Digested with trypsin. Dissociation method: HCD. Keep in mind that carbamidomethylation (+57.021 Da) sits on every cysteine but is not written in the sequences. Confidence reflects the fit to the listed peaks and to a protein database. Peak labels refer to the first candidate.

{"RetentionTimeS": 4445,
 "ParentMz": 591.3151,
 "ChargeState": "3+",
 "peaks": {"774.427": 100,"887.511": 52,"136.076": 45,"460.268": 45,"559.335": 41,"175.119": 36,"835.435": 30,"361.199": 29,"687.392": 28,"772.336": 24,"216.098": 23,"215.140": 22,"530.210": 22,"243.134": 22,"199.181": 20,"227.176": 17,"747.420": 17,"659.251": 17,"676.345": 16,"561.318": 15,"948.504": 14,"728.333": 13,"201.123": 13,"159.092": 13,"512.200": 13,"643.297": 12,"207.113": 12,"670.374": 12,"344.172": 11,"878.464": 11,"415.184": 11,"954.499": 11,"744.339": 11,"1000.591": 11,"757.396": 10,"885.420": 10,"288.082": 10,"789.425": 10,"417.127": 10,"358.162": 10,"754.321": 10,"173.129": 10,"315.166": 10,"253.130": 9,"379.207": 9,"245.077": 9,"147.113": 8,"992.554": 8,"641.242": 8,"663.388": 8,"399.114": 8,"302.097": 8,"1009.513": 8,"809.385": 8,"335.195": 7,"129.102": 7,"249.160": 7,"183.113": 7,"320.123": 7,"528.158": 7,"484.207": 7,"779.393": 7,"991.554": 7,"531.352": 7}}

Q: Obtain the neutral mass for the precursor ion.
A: Mass (neutral) 1770.923 Da, computed as (m/z − 1.00728) × 3.

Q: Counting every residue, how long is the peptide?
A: 15 amino acid residues.

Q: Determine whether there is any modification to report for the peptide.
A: Negative.

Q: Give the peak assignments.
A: 175.119: y1 +R; 361.199: y2 +W; 460.268: y3 +V; 559.335: y4 +V; 687.392: y5 +Q; 774.427: y6 +S; 887.511: y7 +L; 1000.591: y8 +L; 243.134: b2 +LE; 358.162: b3 +D; 415.184: b4 +G; 530.210: b5 +D; 659.251: b6 +E; 772.336: b7 +L; 885.420: b8 +L; 344.172: y2-NH3; 670.374: y5-NH3; 757.396: y6-NH3; 379.207: y6-NH3 2+; 512.200: b5-H2O; 641.242: b6-H2O; 754.321: b7-H2O; 215.140: a2; 744.339: a7; 173.129: internal LS-CO; 183.113: internal LS-H2O; 199.181: internal LL-CO; 201.123: internal LS; 216.098: internal SQ; 227.176: internal LL; 245.077: internal ED; 288.082: internal DGD; 302.097: internal EDG; 315.166: internal SQV; 417.127: internal EDGD; 159.092: Imm-W

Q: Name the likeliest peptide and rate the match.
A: LEDGDELLLSQVVWR, 99%
Likely co-fragmented peptide: SSYLNNVLMSELSLAK, 3+, precursor 590.31. Ions: 147.113: y1; 531.352: y5; 747.420: y7; 878.464: y8; 991.554: y9